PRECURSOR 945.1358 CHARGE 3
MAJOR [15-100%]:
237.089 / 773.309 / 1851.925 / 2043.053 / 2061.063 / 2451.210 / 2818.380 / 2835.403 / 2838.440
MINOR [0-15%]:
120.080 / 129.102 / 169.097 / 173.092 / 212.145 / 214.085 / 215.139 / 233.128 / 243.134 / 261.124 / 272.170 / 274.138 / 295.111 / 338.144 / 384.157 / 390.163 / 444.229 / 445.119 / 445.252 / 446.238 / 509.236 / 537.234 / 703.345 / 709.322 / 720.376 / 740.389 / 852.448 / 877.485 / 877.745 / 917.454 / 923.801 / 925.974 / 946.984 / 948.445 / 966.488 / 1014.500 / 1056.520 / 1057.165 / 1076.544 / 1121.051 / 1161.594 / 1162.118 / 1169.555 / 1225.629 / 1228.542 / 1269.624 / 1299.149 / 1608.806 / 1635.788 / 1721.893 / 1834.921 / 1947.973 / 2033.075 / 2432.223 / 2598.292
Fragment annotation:
immonium F	120.080
a2+	173.092
y2+	237.089
b3+	338.144
y3+	384.157
PYE internal	390.163
PYEF internal	537.234
b6+	740.389
y6+	773.309
b15-H2O++	852.448
b16-NH3++	917.454
precursor-CH4SO+++	923.801
b16++	925.974
b21++	1225.629
b11+	1269.624
b22++	1299.149
b14+	1608.806
b15+	1721.893
b17+	1947.973
a18+	2033.075
b18-H2O+	2043.053
b18+	2061.063
b21-H2O+	2432.223
Shortlist: {"EAHFVRTNGKEPELLEPIPYEFM[+15.9949]A": "90%"}
Calculated monoisotopic mass: 2832.3793 Da
Share of listed intensity explained: 43%
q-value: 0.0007
Neutral mass: 2832.386 Da
Order taken from the database: E1-H3, F4-R6, T7-E11, P12-L14, P19-E21, M23-A24

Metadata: Organisms in this study: Homo sapiens and Mus musculus. The sample: method: HCD, Orbitrap MS/MS peak list (MaxQuant). The protease used was trypsin. Fragment peaks have been charge-reduced to 1+ wherever their charge could be determined.